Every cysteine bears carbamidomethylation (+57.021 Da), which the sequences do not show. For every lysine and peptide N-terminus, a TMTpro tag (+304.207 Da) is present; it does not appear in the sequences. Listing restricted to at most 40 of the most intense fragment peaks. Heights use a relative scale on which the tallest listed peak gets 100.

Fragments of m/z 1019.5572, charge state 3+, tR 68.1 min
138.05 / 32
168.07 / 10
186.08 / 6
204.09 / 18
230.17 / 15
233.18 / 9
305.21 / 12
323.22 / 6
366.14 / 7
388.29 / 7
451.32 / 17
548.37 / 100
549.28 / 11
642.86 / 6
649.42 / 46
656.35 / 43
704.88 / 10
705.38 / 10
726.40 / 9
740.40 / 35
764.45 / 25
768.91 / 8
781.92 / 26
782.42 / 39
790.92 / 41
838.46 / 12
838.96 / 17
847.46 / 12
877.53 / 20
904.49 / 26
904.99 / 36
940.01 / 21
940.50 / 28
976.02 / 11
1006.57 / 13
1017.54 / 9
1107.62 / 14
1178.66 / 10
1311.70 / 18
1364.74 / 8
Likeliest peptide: EDKESNPATINAATELDTPK
Confidence in the match: very strong
Modifications: only the fixed ones
Formula: C113[13C]21H221N27[15N]6O46
Calculated monoisotopic mass: 3055.6495 Da
Error: +0.1 ppm
Species: Homo sapiens
Residues whose order the peaks leave open: E1-D2, K3-N6
Matched peaks:
m/z 548.37: y2+
m/z 649.42: y3+
m/z 656.35: b6++
m/z 790.92: b9++
m/z 782.42: b9-H2O++ isotope
m/z 904.99: b11++ isotope
m/z 740.40: b8++
m/z 940.50: b12++ isotope
m/z 781.92: b9-H2O++
m/z 904.49: b11++
m/z 764.45: y4+
m/z 940.01: b12++
m/z 877.53: y5+
m/z 1311.70: b6+
m/z 451.32: y1+
m/z 838.96: b10-H2O++ isotope
m/z 1107.62: y7+
m/z 1006.57: y6+
m/z 838.46: b10-H2O++
m/z 847.46: b10++
m/z 305.21: whole tag
m/z 549.28: b2+
m/z 1178.66: y8+
m/z 705.38: b7++ isotope
m/z 704.88: b7++
m/z 1017.54: b14-NH3++

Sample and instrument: The biological material was derived from Homo sapiens. Digest: trypsin. Data were collected with HCD fragmentation on Orbitrap Exploris 480.